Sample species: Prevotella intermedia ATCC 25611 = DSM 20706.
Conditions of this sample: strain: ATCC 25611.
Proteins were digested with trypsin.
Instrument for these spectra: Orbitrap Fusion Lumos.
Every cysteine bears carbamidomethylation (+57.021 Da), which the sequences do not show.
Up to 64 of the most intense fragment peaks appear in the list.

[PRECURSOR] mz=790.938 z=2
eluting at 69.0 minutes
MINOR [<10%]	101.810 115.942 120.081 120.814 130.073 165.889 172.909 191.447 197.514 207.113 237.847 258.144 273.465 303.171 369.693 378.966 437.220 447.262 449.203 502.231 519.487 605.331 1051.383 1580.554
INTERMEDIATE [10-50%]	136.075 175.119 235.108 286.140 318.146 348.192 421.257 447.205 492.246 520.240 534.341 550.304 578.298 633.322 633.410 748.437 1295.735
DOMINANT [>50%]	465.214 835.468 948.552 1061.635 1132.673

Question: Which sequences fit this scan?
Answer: DGLYALISDVLFVR, probability 99%

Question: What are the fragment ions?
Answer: y1 175.119 | y3 421.257 | y4 534.341 | y5 633.410 | y6 748.437 | y7 835.468 | y8 948.552 | y9 1061.635 | y10 1132.673 | y11 1295.735 | b3 286.140 | b4 449.203 | b5 520.240 | b6 633.322 | b5-H2O 502.231 | a3 258.144 | a5 492.246 | a6 605.331 | int. YA-CO 207.113 | int. YA 235.108 | int. LYA 348.192 | immonium F 120.081 | immonium Y 136.075

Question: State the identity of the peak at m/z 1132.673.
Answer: Ion y10 is the peak at m/z 1132.673: the last 10 residues (ALISDVLFVR), charge 1+.

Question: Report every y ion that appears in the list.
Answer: y1, y3, y4, y5, y6, y7, y8, y9, y10 and y11.